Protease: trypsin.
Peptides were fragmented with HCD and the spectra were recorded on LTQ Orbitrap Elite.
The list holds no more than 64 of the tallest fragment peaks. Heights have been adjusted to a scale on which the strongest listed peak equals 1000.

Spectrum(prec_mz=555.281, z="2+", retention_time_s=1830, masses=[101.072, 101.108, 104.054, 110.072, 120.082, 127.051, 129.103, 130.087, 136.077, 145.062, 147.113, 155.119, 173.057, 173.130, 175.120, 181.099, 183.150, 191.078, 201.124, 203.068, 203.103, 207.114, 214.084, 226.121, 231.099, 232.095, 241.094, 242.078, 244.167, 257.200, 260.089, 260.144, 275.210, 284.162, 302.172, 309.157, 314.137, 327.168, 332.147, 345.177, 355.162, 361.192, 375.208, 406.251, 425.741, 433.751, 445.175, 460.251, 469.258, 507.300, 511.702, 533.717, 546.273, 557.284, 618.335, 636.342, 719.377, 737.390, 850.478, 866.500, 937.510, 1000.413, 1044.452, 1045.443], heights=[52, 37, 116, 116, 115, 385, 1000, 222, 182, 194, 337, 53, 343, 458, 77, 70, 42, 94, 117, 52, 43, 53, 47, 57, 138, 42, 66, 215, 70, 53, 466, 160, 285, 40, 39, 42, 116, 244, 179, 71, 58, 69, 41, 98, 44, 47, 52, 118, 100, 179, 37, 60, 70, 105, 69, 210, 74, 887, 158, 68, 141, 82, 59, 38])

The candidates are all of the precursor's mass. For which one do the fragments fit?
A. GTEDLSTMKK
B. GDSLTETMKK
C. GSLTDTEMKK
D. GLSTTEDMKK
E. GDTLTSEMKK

Selected: B, GDSLTETMKK. b and y ion matches: 4 for A, 12 for B, 5 for C, 3 for D and 6 for E.

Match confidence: 99%
Peaks accounted for:
101.108,immonium K
104.054,immonium M
129.103,y1-H2O
130.087,y1-NH3
145.062,a2
147.113,y1
173.057,b2
173.130,int(SL-CO)
201.124,int(SL)
203.068,int(DS)
203.103,int(TE-CO)
231.099,int(TE)
232.095,a3
242.078,b3-H2O
257.200,y2-H2O
260.089,b3
260.144,int(MK)
275.210,y2
284.162,int(SLT-H2O)
302.172,int(SLT)
314.137,int(TET-H2O)
332.147,int(TET)
355.162,b4-H2O
361.192,int(TMK)
406.251,y3
425.741,y7++
460.251,y8-H2O++
469.258,y8++
507.300,y4
546.273,p-H2O++
618.335,y5-H2O
636.342,y5
719.377,y6-H2O
737.390,y6
850.478,y7
937.510,y8